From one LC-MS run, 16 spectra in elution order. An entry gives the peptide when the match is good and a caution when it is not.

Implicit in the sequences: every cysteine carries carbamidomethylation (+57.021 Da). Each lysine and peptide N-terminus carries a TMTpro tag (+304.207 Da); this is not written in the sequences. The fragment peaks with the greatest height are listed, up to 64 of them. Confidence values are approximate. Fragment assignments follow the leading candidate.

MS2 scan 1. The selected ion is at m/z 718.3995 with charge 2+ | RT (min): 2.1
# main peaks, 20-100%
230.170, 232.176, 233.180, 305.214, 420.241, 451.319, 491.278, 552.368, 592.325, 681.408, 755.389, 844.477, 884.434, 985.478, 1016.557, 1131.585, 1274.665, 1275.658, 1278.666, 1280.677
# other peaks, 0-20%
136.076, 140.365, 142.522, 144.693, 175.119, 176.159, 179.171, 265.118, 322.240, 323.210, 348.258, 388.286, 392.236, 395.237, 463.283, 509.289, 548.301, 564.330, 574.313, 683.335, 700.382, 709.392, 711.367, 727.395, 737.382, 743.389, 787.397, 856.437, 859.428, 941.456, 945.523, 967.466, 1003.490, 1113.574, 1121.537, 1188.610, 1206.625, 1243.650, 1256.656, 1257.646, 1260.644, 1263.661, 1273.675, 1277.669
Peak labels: y1 at 451.319; y2 at 552.368; y3 at 681.408; y4 at 844.477; y5 at 945.523; y6 at 1016.557; b1 at 420.241; b2 at 491.278; b3 at 592.325; b4 at 755.389; b5 at 884.434; b6 at 985.478; b3-H2O at 574.313; b4-H2O at 737.382; b6-H2O at 967.466; a2 at 463.283; a3 at 564.330; a4 at 727.395; a5 at 856.437; precursor-H2O++ at 709.392; internal TY at 265.118; imm(Y) at 136.076; intact tag at 305.214
First choice: DATYETK (confidence 0.99)
Chemical formula: C51[13C]14H104N10[15N]4O21; Error: -0.5 ppm; Share of listed intensity explained: 55%; Backbone bonds with an ion: 6 of 6; Order not fixed by the main ion series: none

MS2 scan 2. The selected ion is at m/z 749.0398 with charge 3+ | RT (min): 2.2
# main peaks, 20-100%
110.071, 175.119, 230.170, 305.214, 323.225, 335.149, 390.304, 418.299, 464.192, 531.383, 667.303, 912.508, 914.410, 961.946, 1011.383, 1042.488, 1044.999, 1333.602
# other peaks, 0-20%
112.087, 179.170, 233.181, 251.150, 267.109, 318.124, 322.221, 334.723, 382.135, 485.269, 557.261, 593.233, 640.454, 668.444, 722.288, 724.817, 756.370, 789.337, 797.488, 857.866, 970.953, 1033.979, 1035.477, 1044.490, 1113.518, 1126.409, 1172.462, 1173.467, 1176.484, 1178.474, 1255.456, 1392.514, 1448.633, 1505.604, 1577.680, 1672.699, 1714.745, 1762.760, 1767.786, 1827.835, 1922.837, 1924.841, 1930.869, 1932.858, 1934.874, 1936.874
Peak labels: none
First choice: unknown

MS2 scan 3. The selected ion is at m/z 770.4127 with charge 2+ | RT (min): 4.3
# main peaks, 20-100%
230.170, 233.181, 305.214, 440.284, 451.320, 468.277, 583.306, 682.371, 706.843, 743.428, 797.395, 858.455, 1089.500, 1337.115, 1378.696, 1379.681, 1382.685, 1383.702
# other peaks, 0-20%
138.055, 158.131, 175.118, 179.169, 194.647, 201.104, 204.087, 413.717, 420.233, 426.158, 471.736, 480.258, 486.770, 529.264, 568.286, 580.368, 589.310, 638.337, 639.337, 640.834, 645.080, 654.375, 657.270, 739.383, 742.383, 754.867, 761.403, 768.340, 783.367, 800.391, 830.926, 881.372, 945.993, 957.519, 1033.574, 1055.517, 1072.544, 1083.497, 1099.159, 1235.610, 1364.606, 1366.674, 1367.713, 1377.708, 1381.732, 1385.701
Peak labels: y1 at 451.320; y2 at 580.368; y3 at 743.428; y4 at 858.455; y5 at 957.519; y6 at 1072.544; b1 at 468.277; b2 at 583.306; b3 at 682.371; b4 at 797.395; b6 at 1089.500; y6-NH3 at 1055.517; a1 at 440.284; a3 at 654.375; precursor-H2O++ at 761.403; intact tag at 305.214
First choice: YDVDYEK (confidence 0.99)
Chemical formula: C58[13C]14H108N10[15N]4O22; Error: -0.3 ppm; Share of listed intensity explained: 45%; Backbone bonds with an ion: 6 of 6; Order not fixed by the main ion series: none

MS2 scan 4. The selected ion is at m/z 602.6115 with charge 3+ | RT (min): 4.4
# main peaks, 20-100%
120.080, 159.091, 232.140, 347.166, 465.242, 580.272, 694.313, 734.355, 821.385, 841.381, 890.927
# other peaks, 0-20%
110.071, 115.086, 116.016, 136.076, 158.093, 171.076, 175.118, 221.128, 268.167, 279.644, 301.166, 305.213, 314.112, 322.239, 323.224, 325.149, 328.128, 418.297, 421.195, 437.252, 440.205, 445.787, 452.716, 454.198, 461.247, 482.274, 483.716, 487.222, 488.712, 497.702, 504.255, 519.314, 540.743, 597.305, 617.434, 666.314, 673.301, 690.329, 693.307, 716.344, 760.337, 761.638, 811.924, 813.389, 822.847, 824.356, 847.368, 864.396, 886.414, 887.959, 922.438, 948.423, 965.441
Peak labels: y1 at 175.118; y2 at 232.140; y3 at 347.166; y4 at 504.255; y5 at 690.329; y7 at 864.396; y8 at 965.441; b1 at 465.242; b2 at 580.272; b3 at 694.313; b4 at 841.381; y1-NH3 at 158.093; y4-NH3 at 487.222; y5-NH3 at 673.301; y6-NH3 at 760.337; y7-NH3 at 847.368; y8-NH3 at 948.423; b4-NH3 at 824.356; a1 at 437.252; a3 at 666.314; a4 at 813.389; imm(F) at 120.080; imm(W) at 159.091; intact tag at 305.213
First choice: CDNFTSSWR(cit)DGR (confidence 0.90)
Chemical formula: C69[13C]7H113N21[15N]2O26S; Error: +0.2 ppm; Share of listed intensity explained: 61%; Backbone bonds with an ion: 10 of 11; Order not fixed by the main ion series: none

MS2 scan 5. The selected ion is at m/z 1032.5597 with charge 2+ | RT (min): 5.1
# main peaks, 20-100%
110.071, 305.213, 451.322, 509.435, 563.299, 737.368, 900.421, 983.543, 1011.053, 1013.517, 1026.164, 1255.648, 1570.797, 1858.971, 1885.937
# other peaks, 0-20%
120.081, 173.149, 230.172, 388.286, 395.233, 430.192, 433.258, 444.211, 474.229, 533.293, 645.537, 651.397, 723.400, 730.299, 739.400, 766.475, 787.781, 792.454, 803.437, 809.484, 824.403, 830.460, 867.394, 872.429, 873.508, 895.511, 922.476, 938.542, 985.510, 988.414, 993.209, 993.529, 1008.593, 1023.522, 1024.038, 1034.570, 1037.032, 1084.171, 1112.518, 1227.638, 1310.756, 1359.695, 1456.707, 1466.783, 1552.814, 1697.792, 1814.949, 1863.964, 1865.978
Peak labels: y1 at 451.322; y4 at 809.484; b2 at 563.299; b4 at 737.368; b6 at 1013.517; b8 at 1255.648; y4-NH3 at 792.454
First choice: EESSYILESN(deam)RK (confidence 0.90)
Chemical formula: C77[13C]14H148N18[15N]4O31; Error: +0.8 ppm; Share of listed intensity explained: 16%; Backbone bonds with an ion: 5 of 11; Order not fixed by the main ion series: E1-E2, Y5-I6, L7-E8, S9-R11

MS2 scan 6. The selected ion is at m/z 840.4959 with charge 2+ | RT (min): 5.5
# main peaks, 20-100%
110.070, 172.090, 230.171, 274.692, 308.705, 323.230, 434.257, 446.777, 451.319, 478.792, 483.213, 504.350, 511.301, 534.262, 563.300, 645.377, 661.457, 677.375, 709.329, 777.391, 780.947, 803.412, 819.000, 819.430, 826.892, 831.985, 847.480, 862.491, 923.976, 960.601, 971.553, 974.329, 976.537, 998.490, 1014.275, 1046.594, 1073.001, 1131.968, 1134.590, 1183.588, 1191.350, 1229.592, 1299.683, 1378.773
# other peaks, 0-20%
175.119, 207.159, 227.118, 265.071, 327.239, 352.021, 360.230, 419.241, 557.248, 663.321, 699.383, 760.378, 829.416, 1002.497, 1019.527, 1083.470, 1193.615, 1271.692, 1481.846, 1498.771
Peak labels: y1 at 451.319; y3 at 661.457; y6 at 960.601; b1 at 434.257; b2 at 563.300; b6 at 1019.527; b4-NH3 at 760.378; b6-NH3 at 1002.497; precursor-NH3++ at 831.985
First choice: EER(cit)GLEPLK (confidence 0.90)
Chemical formula: C62[13C]14H128N14[15N]4O23; Error: +1.3 ppm; Share of listed intensity explained: 21%; Backbone bonds with an ion: 5 of 8; Order not fixed by the main ion series: G4-E6, P7-L8

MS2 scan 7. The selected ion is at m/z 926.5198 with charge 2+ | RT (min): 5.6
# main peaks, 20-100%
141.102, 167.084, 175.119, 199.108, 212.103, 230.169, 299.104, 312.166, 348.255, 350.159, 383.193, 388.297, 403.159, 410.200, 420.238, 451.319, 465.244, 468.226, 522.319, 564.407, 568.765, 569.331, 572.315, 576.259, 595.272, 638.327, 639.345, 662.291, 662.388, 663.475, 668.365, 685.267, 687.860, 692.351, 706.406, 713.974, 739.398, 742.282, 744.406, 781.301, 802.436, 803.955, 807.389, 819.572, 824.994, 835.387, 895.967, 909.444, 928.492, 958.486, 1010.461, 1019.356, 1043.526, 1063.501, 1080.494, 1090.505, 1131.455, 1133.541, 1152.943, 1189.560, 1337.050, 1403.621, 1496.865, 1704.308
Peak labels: y1 at 451.319; y2 at 564.407; y3 at 663.475; y5 at 819.572; b4 at 692.351; b5 at 807.389; b8 at 1090.505; b9 at 1189.560
First choice: SGNEDPEGVVLK (confidence 0.99)
Chemical formula: C68[13C]14H136N16[15N]4O27; Error: +0.8 ppm; Share of listed intensity explained: 17%; Backbone bonds with an ion: 7 of 11; Order not fixed by the main ion series: S1-E4, P6-E7

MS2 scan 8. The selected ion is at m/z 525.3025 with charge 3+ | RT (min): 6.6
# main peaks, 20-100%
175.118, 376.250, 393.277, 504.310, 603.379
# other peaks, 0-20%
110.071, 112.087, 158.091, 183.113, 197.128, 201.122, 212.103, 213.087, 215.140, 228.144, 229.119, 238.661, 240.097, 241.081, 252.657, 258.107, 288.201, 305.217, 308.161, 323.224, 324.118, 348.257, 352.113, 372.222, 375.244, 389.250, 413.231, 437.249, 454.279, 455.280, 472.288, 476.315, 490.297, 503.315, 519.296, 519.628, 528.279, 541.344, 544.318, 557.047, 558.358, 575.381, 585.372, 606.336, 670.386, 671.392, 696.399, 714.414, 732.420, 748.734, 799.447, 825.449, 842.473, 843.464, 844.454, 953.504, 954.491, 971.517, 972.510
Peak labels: y1 at 175.118; y2 at 288.201; y3 at 389.250; y4 at 472.288; y5 at 585.372; y6 at 714.414; y7 at 842.473; y8 at 971.517; b1 at 376.250; b2 at 504.310; b3 at 603.379; b4 at 732.420; y1-NH3 at 158.091; y3-NH3 at 372.222; y4-H2O at 454.279; y6-H2O at 696.399; y7-NH3 at 825.449; y7-NH3++ at 413.231; y8-H2O at 953.504; y8-NH3 at 954.491; a1 at 348.257; a2 at 476.315; a3 at 575.381; precursor-H2O+++ at 519.296; precursor-NH3+++ at 519.628; internal LT(-h2o) at 197.128; internal VE-CO at 201.122; internal TL at 215.140; internal VE at 229.119; internal EQ-H2O at 240.097; internal EQ at 258.107; imm(R-NH3) at 112.087; intact tag at 305.217
First choice: AQVEQELT(-h2o)TLR (confidence 0.65); alternatively AQVEQE(-h2o)LTTLR (confidence 0.15)

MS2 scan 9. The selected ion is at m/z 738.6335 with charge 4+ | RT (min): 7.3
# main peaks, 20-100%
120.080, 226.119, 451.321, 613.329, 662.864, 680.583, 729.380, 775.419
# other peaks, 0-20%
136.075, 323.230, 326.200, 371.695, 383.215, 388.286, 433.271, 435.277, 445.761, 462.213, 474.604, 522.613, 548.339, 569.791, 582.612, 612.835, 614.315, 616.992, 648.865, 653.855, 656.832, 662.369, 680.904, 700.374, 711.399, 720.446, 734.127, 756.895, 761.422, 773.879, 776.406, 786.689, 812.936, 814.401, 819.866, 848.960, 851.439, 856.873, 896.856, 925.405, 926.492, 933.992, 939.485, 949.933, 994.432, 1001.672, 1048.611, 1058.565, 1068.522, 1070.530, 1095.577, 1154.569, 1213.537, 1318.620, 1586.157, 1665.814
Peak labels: y1 at 451.321; y5 at 939.485; y8 at 1154.569; y12++ at 814.401; b5++ at 613.329; b6++ at 662.864; b7++ at 711.399; b8++ at 775.419; b9++ at 848.960; y2-H2O at 548.339; b6-H2O++ at 653.855; b11-H2O++ at 933.992; precursor-H2O++++ at 734.127; internal PQ at 226.119; imm(F) at 120.080
First choice: EKEDDVPQFTSAGEN(-nh3)FDK (confidence 0.35)

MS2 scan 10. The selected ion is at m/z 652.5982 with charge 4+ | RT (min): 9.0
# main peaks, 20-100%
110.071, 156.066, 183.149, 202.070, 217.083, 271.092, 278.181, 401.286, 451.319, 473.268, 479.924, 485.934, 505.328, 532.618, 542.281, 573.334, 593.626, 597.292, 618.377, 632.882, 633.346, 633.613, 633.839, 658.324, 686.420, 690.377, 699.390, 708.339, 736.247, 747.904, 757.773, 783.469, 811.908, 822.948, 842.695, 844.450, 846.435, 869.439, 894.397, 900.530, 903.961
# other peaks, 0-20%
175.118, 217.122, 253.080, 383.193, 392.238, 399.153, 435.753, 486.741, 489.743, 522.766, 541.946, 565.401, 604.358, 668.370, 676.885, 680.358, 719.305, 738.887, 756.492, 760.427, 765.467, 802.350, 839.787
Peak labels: y1 at 175.118; y3 at 401.286; y5 at 573.334; y6 at 686.420; y7 at 783.469; y7++ at 392.238; y8++ at 435.753; b3 at 618.377; b8++ at 633.839; b9++ at 690.377; b11+++ at 541.946; b12++ at 869.439; y7-H2O at 765.467; b10-H2O++ at 738.887; internal PLGD at 383.193; imm(H) at 110.071; b11+++ M+1 at 542.281
First choice: ALEPEREHLDENSPLGDLLR (confidence 0.99)
Chemical formula: C106[13C]7H184N30[15N]2O38; Error: +0.5 ppm; Share of listed intensity explained: 32%; Backbone bonds with an ion: 10 of 19; Order not fixed by the main ion series: A1-E3, P4-H8, D10-E11, G16-D17

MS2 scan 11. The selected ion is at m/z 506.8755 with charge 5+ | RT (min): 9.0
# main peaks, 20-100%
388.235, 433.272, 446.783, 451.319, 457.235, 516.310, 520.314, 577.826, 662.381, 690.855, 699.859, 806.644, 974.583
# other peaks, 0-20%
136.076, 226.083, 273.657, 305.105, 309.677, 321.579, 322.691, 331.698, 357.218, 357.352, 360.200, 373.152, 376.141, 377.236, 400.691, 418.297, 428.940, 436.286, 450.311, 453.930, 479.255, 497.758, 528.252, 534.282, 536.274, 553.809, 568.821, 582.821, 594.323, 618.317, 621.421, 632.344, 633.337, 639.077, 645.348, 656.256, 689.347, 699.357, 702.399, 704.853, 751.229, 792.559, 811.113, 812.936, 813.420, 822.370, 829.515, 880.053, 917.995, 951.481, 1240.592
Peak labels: y1 at 451.319; y3 at 621.421; y5++ at 446.783; y6++ at 520.314; y7++ at 577.826; y9++ at 699.859; y11++ at 813.420; b2 at 433.272; b4 at 662.381; y7-H2O++ at 568.821; y8-H2O++ at 633.337; y9-H2O++ at 690.855; b3-H2O at 516.310; b4-NH3 at 645.348
First choice: AGTQIENIDEDFRDGLK picked at isotope +1 (confidence 0.99)
Chemical formula: C97[13C]14H179N25[15N]4O37; Share of listed intensity explained: 40%; Backbone bonds with an ion: 9 of 16; Order not fixed by the main ion series: A1-G2, T3-Q4, I5-E6, N7-I8, D9-E10, R13-D14, G15-L16

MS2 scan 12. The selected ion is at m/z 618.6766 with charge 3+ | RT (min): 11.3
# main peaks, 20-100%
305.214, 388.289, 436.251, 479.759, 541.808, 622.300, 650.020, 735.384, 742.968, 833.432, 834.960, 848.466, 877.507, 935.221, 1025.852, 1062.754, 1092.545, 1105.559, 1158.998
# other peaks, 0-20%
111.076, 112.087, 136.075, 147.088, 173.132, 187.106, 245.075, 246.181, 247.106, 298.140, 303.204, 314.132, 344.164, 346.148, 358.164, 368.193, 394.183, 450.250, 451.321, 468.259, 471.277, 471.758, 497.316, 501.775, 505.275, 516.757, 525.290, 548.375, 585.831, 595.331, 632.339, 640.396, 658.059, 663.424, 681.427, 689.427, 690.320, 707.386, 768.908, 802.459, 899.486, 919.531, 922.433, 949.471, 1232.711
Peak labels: y1 at 451.321; y3 at 681.427; y5 at 877.507; y8 at 1232.711; b3 at 622.300; b4 at 735.384; b5 at 848.466; a4 at 707.386; intact tag at 305.214
First choice: DSDIIED(-h2o)VMVK (confidence 0.55); alternatively DSDIIE(-h2o)DVMVK (confidence 0.05)

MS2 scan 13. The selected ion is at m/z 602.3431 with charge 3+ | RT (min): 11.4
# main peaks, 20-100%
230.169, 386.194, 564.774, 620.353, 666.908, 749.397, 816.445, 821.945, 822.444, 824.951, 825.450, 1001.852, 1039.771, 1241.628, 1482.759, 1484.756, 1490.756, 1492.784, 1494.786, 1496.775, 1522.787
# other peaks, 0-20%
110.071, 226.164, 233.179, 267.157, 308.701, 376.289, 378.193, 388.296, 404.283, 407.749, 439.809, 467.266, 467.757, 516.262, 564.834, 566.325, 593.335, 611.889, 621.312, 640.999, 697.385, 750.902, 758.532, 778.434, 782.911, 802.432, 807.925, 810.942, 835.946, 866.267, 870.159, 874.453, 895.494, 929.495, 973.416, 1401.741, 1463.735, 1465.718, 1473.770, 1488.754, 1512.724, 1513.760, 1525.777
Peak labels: y1++ at 226.164; y4++ at 407.749; y7++ at 593.335; y9 at 1401.741; b1 at 404.283; b3 at 620.353; b4 at 749.397; b8 at 1241.628; a1 at 376.289
First choice: VSEEIEDIIK, carrying a sodium ion in place of a proton (+21.982 Da) at an undetermined site (confidence 0.30)

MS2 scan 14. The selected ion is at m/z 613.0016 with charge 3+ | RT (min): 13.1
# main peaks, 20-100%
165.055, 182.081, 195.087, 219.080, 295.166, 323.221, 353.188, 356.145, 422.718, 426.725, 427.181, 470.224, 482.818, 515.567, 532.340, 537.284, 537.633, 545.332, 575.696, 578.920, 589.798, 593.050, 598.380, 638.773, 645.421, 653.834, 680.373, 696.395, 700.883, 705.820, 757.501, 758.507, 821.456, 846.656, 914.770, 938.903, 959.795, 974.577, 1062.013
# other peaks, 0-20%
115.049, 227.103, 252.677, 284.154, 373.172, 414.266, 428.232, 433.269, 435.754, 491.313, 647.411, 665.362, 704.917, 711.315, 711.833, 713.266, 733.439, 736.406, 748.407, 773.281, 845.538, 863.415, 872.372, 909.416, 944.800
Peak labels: y1 at 182.081; y2 at 295.166; y8 at 863.415; b1 at 433.269; b2 at 532.340; b3 at 645.421; b4 at 758.507; b5 at 845.538; b6 at 974.577; internal EPE at 356.145; internal PEEA at 427.181
First choice: QVLLSEPEEAAALY (confidence 0.99)
Chemical formula: C77[13C]7H134N16[15N]2O27; Error: -0.6 ppm; Share of listed intensity explained: 26%; Backbone bonds with an ion: 8 of 13; Order not fixed by the main ion series: P7-A12

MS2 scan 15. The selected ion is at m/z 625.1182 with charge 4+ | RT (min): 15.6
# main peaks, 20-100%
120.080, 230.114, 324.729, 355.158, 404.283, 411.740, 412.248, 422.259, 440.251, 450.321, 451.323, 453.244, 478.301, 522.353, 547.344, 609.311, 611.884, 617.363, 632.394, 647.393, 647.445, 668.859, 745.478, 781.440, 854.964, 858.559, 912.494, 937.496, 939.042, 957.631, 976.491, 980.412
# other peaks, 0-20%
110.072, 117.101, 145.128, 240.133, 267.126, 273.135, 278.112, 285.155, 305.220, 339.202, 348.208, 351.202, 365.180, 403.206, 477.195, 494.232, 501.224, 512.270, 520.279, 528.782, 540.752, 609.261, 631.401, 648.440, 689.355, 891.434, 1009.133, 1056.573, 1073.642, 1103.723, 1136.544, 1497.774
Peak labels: y1 at 451.323; y7 at 1056.573; y7++ at 528.782; b1 at 404.283; b3 at 632.394; b4 at 745.478; b5 at 858.559; b6 at 957.631; y7-NH3++ at 520.279; internal NGI at 285.155
First choice: VLDLIVNGISINSAYT(-h2o)SK (confidence 0.15); alternatively VLDLIVNGISINSAYTS(-h2o)K (confidence 0.10); alternatively VLDLIVNGISINS(-h2o)AYTSK (confidence 0.10)

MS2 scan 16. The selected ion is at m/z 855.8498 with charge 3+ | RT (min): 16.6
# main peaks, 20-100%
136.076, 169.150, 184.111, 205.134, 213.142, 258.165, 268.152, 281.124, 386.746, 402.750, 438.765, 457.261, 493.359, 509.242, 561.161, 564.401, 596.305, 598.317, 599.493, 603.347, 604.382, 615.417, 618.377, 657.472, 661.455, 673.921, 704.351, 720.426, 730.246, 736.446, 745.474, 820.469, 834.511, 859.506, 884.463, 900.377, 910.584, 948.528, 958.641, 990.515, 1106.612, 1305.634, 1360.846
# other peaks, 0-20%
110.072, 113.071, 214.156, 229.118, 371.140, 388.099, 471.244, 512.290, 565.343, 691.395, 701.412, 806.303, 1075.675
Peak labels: y2 at 564.401; y3 at 661.455; y10 at 1360.846; b3 at 618.377; b7 at 1106.612; b8++ at 603.347; b10++ at 701.412; y4-NH3 at 745.474; y7-H2O at 1075.675; b6-NH3 at 990.515; b13-NH3++ at 820.469
First choice: LEATR(cit)MVVPVAALFTPLK (confidence 0.30)

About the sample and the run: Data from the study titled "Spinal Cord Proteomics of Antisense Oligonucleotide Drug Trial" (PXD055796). The biological source of the sample is Homo sapiens. Sample conditions: run type: fraction series; material: spinal cord tissue; extract: high-pH reversed-phase peptide fraction; fraction: 56. Cleaved with trypsin. The instrument was Orbitrap Astral, and the fragmentation method was HCD.